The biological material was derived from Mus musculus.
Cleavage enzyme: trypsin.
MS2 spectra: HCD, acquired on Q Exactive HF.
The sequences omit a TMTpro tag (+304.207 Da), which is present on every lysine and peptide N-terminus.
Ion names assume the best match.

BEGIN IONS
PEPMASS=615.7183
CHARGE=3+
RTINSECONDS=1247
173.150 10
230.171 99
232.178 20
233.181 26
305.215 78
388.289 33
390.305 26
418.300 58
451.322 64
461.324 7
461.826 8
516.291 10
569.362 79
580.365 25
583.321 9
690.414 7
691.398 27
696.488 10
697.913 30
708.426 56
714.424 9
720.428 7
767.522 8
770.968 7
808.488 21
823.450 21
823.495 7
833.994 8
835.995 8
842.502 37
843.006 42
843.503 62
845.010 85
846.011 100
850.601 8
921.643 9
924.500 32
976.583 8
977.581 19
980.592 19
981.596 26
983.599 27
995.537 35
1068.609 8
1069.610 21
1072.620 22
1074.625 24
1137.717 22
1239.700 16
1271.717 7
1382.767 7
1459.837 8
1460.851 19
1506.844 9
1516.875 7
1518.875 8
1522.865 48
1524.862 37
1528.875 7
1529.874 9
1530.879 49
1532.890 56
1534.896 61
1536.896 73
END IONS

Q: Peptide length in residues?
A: Residue count: 8.

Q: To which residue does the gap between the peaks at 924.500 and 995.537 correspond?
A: Delta = 71.037; match: alanine (A) (residue mass 71.037).

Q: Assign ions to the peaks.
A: 451.322 = y1 | 580.365 = y2 | 708.426 = y3 | 823.450 = y4 | 924.500 = y5 | 995.537 = y6 | 714.424 = y7^2 | 418.300 = b1 | 850.601 = b2 | 921.643 = b3 | 461.324 = b3^2 | 1137.717 = b5 | 569.362 = b5^2 | 697.913 = b7^2 | 690.414 = y3-H2O | 691.398 = y3-NH3 | 390.305 = a1 | 720.428 = int. KATD | 305.215 = intact tag | 461.826 = b3^2 iso1

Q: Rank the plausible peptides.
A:
  LKATDQEK - firm, 99%